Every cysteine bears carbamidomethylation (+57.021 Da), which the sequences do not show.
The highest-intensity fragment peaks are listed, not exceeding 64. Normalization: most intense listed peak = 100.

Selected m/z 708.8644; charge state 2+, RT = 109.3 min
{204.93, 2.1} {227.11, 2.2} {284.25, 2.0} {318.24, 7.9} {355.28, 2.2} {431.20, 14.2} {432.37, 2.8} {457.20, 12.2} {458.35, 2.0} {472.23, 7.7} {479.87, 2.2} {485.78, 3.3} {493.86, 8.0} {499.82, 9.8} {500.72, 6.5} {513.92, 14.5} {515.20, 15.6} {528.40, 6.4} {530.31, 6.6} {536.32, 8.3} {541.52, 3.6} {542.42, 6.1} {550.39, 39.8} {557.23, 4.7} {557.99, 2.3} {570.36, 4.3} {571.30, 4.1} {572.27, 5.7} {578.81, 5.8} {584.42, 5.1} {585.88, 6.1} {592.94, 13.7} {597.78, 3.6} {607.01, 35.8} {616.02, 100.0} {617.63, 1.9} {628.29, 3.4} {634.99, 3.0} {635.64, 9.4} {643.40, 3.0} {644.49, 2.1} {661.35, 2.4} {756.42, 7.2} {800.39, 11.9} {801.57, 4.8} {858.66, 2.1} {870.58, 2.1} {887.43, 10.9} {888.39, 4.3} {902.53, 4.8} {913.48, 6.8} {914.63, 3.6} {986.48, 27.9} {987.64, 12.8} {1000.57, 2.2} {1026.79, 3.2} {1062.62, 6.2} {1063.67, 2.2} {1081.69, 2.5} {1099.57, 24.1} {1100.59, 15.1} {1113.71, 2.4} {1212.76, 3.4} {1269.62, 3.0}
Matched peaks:
- 318.24: y3 +LGE
- 431.20: y4 +L
- 530.31: y5 +V
- 661.35: y6 +M
- 902.53: y8 +KL
- 1062.62: y9 +C
- 616.02: y11(2+) +PA
- 284.25: b3 +ADP
- 355.28: b4 +A
- 515.20: b5 +C
- 887.43: b8 +KLM
- 986.48: b9 +V
- 493.86: b9(2+)
- 1099.57: b10 +L
- 550.39: b10(2+)
- 1269.62: b12 +LG
- 635.64: b12(2+)
- 1081.69: b10-H2O
- 607.01: b11(2+) or y11-H2O(2+)
- 432.37: y4 13C
- 888.39: b8 13C
- 987.64: b9 13C
- 1063.67: y9 13C
- 1100.59: b10 13C
Suggested sequence: ADPACKLMVLLGE
ID confidence: confident, 99%
Other contenders: none found
PTMs: only the fixed ones
Molecular formula: C61H105N15O19S2
Calculated monoisotopic mass: 1415.7153 Da
Share of listed intensity explained: 64%
Bonds covered: 9 of 12
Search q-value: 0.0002
Source protein: Probable ATP-citrate synthase subunit 1 (SPBC1703.07, Q9P7W3)
Protein's organism: Schizosaccharomyces pombe
Order not shown by the fragments: A1-D2, K6-L7, L11-G12

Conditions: Sample origin: Schizosaccharomyces pombe OY26. Sample details: strain: oy26; material: whole cell lysate; extract: in-gel digest with GluC. Proteins were proteolysed with Glu-C. Measured on LTQ Orbitrap Elite (CID). MS2 resolution: low (0.5 m/z tolerance).